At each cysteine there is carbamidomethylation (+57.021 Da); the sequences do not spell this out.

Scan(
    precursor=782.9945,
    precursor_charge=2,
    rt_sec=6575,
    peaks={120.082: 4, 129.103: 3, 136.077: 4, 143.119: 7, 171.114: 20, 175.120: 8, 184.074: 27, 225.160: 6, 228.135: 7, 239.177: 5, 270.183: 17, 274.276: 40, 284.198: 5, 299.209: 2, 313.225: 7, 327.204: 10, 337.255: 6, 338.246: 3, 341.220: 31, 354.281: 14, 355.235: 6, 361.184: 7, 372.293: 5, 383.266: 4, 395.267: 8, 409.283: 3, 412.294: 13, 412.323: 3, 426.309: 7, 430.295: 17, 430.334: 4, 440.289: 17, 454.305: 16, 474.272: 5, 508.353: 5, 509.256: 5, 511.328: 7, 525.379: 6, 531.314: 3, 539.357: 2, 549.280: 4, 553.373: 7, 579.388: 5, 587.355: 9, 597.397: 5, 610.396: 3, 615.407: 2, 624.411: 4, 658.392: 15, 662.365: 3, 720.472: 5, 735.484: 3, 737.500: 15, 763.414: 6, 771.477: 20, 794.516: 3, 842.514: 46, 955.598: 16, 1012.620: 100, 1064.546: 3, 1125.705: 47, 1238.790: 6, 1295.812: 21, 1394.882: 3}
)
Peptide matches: {"VAVGLLGIALALLGER": 0.99}
Molecular formula: C72H129N19O19; Calculated mass: 1563.9712 Da; Share of listed intensity explained: 64%; Cleavages seen: 13 of 15; Protein match: Serum paraoxonase/arylesterase 2 (PON2, Q15165); Location: 5-20; Taxon: Homo sapiens; Precursor neutral mass: 1563.974 Da
Peaks accounted for:
175.12: y1
361.18: y3
474.27: y4
587.36: y5
658.39: y6
771.48: y7
842.51: y8
955.60: y9
1012.62: y10
1125.71: y11
1238.79: y12
1295.81: y13
1394.88: y14
171.11: b2
270.18: b3
327.20: b4
440.29: b5
553.37: b6
610.40: b7
794.52: b9
143.12: a2
299.21: a4
412.29: a5
525.38: a6
228.14: int. AVG
284.20: int. GLL
341.22: int. AVGL
355.24: int. LGIA
383.27: int. VGLL
Probably mixed in: LTCLVTDLTTYDSVTISWTR, 3+, precursor 782.40. Ions: y4 549.28, y5 662.37, y6 763.41, y9 1064.55

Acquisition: The biological source of the sample is Homo sapiens. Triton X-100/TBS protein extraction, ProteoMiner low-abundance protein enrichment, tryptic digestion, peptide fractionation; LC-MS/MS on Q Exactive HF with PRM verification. The technique used to fragment the peptides was HCD.